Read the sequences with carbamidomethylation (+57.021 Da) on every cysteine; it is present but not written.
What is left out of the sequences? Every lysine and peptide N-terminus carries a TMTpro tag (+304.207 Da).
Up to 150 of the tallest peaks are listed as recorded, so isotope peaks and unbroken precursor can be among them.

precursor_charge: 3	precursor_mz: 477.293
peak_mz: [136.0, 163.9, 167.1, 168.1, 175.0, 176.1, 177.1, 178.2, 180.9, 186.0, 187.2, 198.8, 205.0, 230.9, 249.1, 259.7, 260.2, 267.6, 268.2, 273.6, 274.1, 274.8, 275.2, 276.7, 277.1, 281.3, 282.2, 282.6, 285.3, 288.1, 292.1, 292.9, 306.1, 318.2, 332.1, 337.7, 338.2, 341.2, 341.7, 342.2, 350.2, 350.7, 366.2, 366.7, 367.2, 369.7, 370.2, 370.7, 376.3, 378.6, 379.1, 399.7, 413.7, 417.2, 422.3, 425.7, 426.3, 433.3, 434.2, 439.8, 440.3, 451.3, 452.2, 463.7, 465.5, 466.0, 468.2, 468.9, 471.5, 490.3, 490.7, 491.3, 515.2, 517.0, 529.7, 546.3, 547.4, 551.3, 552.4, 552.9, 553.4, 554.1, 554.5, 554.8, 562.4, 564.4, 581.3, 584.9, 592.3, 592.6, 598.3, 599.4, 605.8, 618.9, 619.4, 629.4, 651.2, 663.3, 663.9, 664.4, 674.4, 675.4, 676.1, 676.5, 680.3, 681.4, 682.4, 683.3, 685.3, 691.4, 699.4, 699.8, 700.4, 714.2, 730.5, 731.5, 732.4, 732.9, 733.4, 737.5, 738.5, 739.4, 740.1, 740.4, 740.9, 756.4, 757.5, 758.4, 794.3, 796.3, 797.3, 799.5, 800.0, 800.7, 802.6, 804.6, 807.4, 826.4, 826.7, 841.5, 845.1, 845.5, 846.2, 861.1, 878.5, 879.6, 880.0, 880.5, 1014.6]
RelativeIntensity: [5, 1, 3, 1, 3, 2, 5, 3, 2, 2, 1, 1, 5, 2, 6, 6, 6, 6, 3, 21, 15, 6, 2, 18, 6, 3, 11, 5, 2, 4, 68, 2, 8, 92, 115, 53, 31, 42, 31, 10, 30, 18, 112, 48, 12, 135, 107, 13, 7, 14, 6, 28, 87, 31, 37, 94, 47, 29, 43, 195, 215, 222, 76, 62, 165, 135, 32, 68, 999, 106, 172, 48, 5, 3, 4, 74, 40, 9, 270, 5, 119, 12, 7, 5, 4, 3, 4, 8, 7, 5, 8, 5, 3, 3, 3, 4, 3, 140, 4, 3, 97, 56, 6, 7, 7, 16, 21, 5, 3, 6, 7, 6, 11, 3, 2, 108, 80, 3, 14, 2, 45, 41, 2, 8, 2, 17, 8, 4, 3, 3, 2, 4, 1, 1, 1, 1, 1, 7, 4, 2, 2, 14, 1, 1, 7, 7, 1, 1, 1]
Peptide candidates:
#1 AGLQGFTK, confident
Modified residues: only the fixed ones | Elemental formula: C53[13C]14H110N12[15N]4O17 | Intensity explained: 48% | Bonds covered: 5 of 7 | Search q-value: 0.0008
Fragment assignments: 337.7 b4++ | 350.2 y3++ | 366.2 b5++ | 369.7 y4-H2O++ | 439.8 b6++ | 451.3 y1 | 452.2 y1 iso1 | 471.5 precursor-H2O+++ | 490.3 b7++ or y6-H2O++ | 546.3 b3 | 552.4 y2 | 674.4 b4 | 675.4 b4 iso1 | 682.4 y3-NH3 | 683.3 y3-NH3 iso1 | 731.5 b5 | 738.5 y4-H2O

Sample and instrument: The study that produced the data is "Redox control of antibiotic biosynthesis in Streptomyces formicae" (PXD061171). The analysed material came from Streptomyces formicae. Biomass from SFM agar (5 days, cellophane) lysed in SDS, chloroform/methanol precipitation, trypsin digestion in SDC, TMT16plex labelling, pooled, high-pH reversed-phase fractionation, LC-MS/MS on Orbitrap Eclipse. The sample: material: whole-cell biomass; medium: SFM agar; time: 5 days growth. The peptides come from proteins digested with trypsin. Spectra were recorded on Orbitrap Eclipse using CID fragmentation. MS2 resolution: low (0.5 m/z tolerance).